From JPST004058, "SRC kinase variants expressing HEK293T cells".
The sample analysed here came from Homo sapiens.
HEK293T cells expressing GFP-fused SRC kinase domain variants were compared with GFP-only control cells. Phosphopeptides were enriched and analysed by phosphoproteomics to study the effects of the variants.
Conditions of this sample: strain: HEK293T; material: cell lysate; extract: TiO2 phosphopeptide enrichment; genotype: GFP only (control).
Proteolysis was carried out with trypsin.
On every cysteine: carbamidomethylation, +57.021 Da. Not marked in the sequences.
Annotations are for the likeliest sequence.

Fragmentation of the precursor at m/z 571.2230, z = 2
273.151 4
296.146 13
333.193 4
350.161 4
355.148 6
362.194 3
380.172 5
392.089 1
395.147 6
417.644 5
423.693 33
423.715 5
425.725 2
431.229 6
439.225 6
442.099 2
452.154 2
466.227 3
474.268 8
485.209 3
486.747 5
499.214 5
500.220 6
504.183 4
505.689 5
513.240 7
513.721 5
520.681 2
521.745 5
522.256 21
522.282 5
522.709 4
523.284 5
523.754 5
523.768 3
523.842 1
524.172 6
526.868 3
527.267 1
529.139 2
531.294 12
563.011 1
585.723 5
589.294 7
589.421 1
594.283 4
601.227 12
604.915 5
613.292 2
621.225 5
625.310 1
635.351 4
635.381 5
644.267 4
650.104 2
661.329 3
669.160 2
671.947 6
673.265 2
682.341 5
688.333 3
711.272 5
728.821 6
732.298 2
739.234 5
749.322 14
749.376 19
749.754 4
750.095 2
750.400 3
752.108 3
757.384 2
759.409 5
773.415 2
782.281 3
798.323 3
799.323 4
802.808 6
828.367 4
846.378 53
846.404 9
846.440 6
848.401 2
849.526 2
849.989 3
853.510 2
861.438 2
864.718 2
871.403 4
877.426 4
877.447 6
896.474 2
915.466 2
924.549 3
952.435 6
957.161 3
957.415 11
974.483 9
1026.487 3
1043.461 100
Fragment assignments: 846.378 = y7, 423.693 = y7++, 749.322 = y6, 601.227 = internal PCDLD, 957.415 = y8-NH3, 474.268 = y4, 589.294 = y5, 828.367 = y7-H2O, 732.298 = y6-NH3
Ranked matches:
1) S(+79.97)QPCDLDAR	0.99
Mods: phosphorylation on S1
Elemental formula: C41H69N14O20PS
Calculated monoisotopic mass: 1140.4271 Da
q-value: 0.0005